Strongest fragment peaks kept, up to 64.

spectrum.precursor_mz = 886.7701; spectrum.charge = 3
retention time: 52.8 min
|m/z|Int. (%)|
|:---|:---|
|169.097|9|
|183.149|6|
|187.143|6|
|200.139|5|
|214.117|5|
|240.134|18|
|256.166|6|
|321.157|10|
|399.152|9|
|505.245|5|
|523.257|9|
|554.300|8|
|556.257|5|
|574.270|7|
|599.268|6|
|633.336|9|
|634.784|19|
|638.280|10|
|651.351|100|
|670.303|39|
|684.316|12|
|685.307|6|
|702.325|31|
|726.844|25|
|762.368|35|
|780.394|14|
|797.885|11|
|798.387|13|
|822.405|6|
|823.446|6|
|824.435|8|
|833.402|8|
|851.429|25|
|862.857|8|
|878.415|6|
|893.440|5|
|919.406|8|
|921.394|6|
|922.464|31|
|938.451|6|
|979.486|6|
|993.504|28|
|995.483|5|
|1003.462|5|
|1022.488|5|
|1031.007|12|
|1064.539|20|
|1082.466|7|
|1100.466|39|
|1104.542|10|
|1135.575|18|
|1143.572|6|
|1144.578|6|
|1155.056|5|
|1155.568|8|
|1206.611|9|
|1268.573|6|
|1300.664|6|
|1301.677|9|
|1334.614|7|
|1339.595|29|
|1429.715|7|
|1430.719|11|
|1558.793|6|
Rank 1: C(pam)GTLGAQPDGEPAALAAAAAAEPPFYK, probability 70%
Measured neutral mass: 2657.288 Da
Peak assignments:
y5+: 651.351
b11+: 1100.466
y8+: 922.464
b7+: 702.325
b14+: 1339.595
y9+: 993.504
y7+: 851.429
y10+: 1064.539
int(PAA): 240.134
y11+: 1135.575
y6+: 780.394
b7-H2O+: 684.316
y12+: 1206.611
int(PDGE): 399.152
int(PA): 169.097
y13-H2O+: 1301.677
y4+: 554.300
b11-H2O+: 1082.466
b6+: 574.270
b7-NH3+: 685.307
int(AAL): 256.166
b13+: 1268.573
int(AAA): 214.117
b6-H2O+: 556.257
int(PPFY): 505.245

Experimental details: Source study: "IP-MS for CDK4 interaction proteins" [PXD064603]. The analysed material came from Homo sapiens. Recorded for this sample: strain: HEK-293T; material: cells; genotype: Flag empty vector; treatment: anti-Flag immunoprecipitation; time: 48 h after transfection; extract: Flag M2-agarose pull-down, SDS-PAGE. Digestion protease: trypsin. Fragment spectra were generated by HCD and measured on Orbitrap Fusion Lumos.